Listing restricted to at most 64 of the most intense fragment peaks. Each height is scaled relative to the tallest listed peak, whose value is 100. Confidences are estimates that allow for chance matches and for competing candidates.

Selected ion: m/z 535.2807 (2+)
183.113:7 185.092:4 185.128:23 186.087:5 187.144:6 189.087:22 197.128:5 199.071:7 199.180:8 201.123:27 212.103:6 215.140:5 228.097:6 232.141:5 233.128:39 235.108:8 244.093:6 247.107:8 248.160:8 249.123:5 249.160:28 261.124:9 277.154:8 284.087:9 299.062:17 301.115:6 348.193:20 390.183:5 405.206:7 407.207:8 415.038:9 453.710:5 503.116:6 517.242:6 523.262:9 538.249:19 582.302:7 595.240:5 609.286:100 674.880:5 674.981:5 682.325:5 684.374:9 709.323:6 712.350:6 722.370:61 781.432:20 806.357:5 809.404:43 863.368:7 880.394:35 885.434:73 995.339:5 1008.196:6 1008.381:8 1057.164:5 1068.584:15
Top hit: ALYIAMMTR
Certainty: 99%
Modified residues: none
Calculated mass: 1068.5460 Da
Error: +0.8 ppm
Bond coverage: 5 of 8
Protein: DNA-directed RNA polymerase III subunit RPC2 (RET1, P22276)
Position in protein: 346-354
Neutral mass: 1068.547 Da
Stretches of unproven order: A1-L2, M7-R9
Fragment annotation:
- y(3), 407.207
- y(4), 538.249
- y(5), 609.286
- y(6), 722.370
- y(7), 885.434
- b(2), 185.128
- b(3), 348.193
- y(3)-NH3, 390.183

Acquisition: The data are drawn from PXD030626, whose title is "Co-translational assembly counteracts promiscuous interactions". The sample is from Saccharomyces cerevisiae. Sample details: material: affinity pull-down eluate. Digestion was done with trypsin. Source instrument: Orbitrap Fusion Lumos. Charge deconvolution was applied to those fragments whose charge was readable.